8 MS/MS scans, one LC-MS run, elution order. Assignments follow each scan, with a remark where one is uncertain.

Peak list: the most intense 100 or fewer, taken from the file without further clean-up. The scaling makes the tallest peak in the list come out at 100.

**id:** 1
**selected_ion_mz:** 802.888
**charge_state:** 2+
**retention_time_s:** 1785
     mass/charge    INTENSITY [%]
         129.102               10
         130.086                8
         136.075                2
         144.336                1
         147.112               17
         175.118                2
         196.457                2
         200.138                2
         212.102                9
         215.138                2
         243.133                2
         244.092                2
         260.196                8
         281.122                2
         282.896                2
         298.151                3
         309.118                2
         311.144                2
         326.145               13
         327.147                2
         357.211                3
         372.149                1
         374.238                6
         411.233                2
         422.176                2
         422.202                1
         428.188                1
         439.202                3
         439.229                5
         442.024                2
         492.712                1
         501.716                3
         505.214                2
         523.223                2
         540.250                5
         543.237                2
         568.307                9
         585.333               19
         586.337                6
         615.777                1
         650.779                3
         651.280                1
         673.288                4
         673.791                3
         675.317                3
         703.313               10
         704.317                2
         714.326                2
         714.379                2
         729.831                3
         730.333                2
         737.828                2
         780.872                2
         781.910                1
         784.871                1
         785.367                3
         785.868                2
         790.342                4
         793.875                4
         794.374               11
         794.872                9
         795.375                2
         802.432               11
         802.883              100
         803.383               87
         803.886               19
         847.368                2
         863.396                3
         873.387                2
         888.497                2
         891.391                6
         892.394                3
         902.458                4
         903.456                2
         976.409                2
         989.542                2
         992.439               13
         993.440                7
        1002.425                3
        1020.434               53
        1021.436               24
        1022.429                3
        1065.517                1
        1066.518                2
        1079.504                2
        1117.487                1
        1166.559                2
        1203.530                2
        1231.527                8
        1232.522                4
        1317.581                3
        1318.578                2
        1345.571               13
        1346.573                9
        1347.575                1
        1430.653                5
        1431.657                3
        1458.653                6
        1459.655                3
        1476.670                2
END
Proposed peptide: no peptide assigned
Precursor neutral mass: 1603.761 Da

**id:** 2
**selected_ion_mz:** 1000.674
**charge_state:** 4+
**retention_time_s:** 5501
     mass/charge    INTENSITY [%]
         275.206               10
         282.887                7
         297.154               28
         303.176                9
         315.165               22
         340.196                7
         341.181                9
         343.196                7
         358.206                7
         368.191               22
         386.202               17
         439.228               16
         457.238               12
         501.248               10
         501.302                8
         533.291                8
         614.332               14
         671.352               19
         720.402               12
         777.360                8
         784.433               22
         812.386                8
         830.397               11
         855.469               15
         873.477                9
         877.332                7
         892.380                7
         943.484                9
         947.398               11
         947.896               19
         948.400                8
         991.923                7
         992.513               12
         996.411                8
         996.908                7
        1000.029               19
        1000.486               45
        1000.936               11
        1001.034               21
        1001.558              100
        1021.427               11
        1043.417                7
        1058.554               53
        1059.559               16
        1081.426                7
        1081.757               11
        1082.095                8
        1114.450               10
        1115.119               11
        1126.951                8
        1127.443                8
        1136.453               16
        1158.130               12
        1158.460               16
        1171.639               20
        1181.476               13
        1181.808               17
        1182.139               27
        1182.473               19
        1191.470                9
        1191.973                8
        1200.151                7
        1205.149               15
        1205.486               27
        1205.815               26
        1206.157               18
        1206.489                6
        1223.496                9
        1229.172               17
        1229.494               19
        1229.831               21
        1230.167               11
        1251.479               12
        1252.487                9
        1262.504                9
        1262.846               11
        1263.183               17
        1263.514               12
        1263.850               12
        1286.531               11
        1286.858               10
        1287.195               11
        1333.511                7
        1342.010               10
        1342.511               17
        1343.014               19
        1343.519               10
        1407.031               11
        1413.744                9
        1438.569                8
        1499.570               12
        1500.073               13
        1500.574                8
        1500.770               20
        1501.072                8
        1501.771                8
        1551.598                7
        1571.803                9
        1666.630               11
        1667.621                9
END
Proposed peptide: no confident match
Precursor neutral mass: 3998.667 Da
Part of the spectrum fits: TGLGTASNQIGGASEQLLQR, charge 2, m/z 1001.02; its peaks: y2 = 303.176 | b9 = 830.397 | y7 = 873.477 | b10 = 943.484 | y10 = 1058.554 | y11 = 1171.639 | y13 = 1413.744 | y14 = 1500.770

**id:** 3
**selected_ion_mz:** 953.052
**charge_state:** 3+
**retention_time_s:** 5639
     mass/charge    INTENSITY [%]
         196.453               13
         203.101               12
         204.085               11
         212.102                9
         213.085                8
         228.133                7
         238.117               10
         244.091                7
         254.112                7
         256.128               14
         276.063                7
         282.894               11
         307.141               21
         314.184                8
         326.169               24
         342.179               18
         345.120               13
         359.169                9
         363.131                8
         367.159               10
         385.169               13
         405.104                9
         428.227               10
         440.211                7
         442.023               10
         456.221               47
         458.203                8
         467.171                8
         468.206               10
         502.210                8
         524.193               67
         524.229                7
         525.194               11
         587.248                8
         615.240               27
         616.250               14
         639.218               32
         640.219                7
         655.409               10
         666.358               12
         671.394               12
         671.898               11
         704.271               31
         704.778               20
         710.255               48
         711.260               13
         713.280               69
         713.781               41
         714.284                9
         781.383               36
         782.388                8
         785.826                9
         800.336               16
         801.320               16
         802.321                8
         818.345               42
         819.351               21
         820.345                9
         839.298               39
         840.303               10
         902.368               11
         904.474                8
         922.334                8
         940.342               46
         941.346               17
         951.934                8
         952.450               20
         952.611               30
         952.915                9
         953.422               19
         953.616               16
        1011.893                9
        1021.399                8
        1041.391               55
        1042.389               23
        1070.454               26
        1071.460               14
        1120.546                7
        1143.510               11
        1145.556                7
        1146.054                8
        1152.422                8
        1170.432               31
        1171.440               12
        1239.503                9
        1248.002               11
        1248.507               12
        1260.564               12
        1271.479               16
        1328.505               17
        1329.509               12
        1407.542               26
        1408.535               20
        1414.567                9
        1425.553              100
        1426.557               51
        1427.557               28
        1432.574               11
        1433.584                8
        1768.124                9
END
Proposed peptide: not identified
Precursor neutral mass: 2856.134 Da

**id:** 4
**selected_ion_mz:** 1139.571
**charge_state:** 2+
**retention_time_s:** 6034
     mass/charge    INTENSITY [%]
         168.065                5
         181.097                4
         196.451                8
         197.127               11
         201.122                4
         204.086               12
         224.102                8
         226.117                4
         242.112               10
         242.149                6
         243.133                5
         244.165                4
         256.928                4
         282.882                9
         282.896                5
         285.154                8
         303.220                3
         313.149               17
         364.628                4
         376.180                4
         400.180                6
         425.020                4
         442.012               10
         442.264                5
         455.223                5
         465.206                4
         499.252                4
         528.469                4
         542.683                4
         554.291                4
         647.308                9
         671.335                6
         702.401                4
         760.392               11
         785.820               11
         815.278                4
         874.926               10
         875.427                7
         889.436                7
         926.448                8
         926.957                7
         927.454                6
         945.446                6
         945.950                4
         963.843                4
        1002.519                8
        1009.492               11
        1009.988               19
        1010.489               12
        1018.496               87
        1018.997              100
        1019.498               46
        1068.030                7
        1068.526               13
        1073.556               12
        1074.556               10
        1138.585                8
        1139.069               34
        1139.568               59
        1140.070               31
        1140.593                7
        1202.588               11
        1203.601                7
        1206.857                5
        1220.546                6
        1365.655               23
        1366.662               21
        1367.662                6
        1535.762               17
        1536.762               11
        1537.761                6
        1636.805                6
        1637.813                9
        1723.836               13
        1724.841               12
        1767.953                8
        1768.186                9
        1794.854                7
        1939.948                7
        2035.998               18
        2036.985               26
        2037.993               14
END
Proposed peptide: no reliable match
Precursor neutral mass: 2277.127 Da

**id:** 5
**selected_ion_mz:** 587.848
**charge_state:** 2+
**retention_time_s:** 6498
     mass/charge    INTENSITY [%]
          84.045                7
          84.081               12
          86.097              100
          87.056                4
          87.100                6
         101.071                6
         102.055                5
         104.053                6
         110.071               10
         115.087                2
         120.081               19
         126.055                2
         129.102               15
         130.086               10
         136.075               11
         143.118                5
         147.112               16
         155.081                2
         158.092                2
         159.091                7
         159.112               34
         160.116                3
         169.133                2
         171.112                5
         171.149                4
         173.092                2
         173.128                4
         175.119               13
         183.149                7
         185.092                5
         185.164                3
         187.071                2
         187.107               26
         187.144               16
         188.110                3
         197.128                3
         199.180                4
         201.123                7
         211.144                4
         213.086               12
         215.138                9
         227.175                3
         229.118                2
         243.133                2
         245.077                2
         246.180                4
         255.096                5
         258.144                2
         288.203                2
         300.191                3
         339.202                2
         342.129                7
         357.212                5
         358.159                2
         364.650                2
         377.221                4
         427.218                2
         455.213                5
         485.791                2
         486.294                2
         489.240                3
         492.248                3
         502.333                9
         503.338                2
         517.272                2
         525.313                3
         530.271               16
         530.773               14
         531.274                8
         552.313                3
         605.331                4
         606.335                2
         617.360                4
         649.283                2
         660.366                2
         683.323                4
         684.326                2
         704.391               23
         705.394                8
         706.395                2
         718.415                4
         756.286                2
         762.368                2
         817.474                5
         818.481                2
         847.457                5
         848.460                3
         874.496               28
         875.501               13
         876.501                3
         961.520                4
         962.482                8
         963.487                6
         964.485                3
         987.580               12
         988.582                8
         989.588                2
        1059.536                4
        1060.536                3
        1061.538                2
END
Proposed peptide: no peptide assigned
Precursor neutral mass: 1173.681 Da
Part of the spectrum fits: IPDEIIDMVK, charge 2, m/z 586.81; its peaks: y1 = 147.112 | b2 = 211.144 | y2 = 246.180 | y3 = 377.221 | b4 = 455.213 | y4 = 492.248 | y5 = 605.331 | y6 = 718.415 | y7 = 847.457 | y8 = 962.482 | y9 = 1059.536

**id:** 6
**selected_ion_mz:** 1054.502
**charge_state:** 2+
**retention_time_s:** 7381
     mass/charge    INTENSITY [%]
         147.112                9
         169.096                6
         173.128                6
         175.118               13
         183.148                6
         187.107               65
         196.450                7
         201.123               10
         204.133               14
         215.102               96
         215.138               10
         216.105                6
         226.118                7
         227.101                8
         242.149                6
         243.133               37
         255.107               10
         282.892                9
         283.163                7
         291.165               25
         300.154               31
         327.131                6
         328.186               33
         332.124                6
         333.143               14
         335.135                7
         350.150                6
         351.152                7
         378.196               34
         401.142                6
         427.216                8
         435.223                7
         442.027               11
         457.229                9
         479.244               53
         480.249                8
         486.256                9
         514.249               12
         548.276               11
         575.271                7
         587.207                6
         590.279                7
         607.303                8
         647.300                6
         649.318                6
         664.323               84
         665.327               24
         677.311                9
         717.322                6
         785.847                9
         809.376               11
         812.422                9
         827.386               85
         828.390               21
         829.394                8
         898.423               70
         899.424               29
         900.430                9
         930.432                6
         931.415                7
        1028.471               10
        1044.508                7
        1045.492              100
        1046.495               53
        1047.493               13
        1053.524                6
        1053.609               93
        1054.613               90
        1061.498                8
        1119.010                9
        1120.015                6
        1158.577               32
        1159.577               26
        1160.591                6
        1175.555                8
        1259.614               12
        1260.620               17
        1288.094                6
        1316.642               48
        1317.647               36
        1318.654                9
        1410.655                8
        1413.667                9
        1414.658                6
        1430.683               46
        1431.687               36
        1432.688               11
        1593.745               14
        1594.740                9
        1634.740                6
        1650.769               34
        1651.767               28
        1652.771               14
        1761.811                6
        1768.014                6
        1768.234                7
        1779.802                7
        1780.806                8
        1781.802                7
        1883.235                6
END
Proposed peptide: no confident match
Precursor neutral mass: 2106.989 Da

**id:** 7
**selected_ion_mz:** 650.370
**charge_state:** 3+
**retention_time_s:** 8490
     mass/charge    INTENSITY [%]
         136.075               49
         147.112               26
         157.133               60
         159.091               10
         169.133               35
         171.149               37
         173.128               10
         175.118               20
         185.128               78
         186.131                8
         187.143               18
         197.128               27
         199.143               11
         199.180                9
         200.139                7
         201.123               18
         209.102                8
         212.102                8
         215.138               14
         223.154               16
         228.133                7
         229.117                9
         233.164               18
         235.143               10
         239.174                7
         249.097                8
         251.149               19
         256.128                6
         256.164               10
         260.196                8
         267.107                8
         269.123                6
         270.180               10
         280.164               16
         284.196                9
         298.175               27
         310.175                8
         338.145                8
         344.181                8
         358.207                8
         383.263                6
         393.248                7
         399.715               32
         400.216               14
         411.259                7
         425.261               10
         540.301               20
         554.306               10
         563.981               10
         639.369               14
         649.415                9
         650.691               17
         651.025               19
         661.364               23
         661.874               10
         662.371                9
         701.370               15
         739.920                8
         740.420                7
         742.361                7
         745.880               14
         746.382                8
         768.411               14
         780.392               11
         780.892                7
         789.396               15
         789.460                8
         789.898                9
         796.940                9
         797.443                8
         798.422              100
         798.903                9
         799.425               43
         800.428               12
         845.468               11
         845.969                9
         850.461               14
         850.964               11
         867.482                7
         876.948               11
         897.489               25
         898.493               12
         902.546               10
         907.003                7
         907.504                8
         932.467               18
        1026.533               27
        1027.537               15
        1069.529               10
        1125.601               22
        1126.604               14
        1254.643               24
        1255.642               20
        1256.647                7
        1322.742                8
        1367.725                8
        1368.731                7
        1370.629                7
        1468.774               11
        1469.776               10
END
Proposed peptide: no confident match
Precursor neutral mass: 1948.088 Da

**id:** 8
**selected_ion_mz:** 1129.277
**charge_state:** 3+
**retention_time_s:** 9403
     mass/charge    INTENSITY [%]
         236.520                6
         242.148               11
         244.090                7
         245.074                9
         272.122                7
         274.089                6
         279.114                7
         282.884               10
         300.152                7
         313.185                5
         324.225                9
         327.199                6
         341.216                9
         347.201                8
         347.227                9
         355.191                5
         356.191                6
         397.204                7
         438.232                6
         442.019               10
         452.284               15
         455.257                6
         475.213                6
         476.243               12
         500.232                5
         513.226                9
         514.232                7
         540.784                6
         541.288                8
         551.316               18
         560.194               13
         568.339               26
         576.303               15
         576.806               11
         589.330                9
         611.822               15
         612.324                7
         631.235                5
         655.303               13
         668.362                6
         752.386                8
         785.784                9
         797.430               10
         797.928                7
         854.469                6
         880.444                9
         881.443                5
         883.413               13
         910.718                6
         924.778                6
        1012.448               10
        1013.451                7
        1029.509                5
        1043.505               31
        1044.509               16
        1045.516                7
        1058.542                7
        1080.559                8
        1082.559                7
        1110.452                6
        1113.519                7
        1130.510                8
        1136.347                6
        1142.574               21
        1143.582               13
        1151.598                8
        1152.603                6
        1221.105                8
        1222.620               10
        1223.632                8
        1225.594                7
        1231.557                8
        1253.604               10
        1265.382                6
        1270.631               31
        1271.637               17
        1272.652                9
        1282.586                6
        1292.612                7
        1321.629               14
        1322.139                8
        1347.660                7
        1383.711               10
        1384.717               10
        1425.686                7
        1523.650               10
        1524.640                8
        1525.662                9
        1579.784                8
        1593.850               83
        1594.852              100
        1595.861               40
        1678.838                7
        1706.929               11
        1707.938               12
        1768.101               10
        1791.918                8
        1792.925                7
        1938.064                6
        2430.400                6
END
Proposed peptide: no reliable match
Precursor neutral mass: 3384.809 Da

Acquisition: Species sampled: Sparus aurata. Conditions of this sample: material: skin mucus; treatment: hypoxia. Proteins were cut into peptides with trypsin. MS used: Q Exactive.